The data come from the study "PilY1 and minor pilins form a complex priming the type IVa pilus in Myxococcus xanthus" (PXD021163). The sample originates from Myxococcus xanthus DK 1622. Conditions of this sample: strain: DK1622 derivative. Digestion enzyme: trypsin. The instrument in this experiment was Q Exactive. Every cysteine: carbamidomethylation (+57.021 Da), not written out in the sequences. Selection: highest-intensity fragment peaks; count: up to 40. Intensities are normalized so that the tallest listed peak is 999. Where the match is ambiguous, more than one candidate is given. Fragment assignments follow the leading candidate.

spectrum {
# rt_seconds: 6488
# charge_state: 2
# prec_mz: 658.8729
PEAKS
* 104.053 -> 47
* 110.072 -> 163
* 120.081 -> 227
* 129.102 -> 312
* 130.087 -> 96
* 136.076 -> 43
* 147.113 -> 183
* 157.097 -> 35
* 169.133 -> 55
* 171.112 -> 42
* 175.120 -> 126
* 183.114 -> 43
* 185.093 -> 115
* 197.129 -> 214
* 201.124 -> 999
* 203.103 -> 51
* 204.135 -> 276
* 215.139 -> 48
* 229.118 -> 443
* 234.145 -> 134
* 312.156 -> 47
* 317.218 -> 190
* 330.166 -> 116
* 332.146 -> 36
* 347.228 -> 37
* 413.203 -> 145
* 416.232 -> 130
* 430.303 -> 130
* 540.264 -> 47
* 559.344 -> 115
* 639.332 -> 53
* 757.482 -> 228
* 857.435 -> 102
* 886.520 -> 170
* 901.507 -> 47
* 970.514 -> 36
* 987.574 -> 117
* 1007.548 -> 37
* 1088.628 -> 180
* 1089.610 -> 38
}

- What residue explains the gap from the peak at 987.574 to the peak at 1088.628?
  It works out to 101.054, which fits threonine (T) (residue mass 101.048).

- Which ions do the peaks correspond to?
  y1+ = 147.113; y2+ = 204.135; y3+ = 317.218; y4+ = 430.303; y5+ = 559.344; y7+ = 757.482; y8+ = 886.520; y9+ = 987.574; y10+ = 1088.628; b2+ = 229.118; b3+ = 330.166; y1-H2O+ = 129.102; y1-NH3+ = 130.087; b3-H2O+ = 312.156; b4-H2O+ = 413.203; a2+ = 201.124; LG internal = 171.112; TT-H2O internal = 185.093; LT-H2O internal = 197.129; TT internal = 203.103; LT internal = 215.139; TTE internal = 332.146

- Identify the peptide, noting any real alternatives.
  DLTTEVVELLGK - 0.90

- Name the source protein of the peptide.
  Phosphomannomutase/phosphoglucomutase (algC, Q1CYA1), residues 18 to 29.

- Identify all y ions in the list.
  y1, y2, y3, y4, y5, y7, y8, y9 and y10.

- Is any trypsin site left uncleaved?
  None.

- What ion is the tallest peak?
  m/z 201.124, ion a2+, the first 2 residues (DL), charge 1+, minus CO.